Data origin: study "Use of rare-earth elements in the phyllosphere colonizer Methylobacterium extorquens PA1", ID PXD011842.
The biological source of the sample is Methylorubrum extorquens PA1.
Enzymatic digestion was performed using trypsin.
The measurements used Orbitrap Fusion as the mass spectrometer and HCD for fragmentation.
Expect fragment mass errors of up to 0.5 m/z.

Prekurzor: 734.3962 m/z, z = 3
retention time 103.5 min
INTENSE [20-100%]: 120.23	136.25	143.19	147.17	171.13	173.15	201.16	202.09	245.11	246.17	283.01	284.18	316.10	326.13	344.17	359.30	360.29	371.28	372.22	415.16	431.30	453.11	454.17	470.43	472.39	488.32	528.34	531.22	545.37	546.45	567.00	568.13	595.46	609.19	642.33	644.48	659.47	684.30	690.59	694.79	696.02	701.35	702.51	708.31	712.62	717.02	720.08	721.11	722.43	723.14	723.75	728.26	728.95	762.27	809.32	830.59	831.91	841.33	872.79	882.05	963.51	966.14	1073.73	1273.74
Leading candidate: GILSVDPFVSIDQEGVGELVK
Chance of being right: 99%
Molecular formula: C99H161N23O33
Calculated monoisotopic mass: 2200.1627 Da
Error: +1.8 ppm
Explained intensity: 32%
Bonds covered: 14 of 20
Residues the ladder does not order: G1-I2, P7-V9, S10-I11, D12-Q13, L19-V20
Peak identities: 120.23 [immonium F], 143.19 [a2+], 147.17 [y1+], 171.13 [b2+], 284.18 [b3+], 359.30 [y3+], 371.28 [b4+], 470.43 [b5+], 488.32 [y4+], 528.34 [y5-NH3+ or y10-H2O++], 545.37 [y5+], 644.48 [y6+], 701.35 [y7+], 702.51 [y7+ isotope], 809.32 [y15++], 830.59 [y8+], 1073.73 [y10+], 1273.74 [y12+]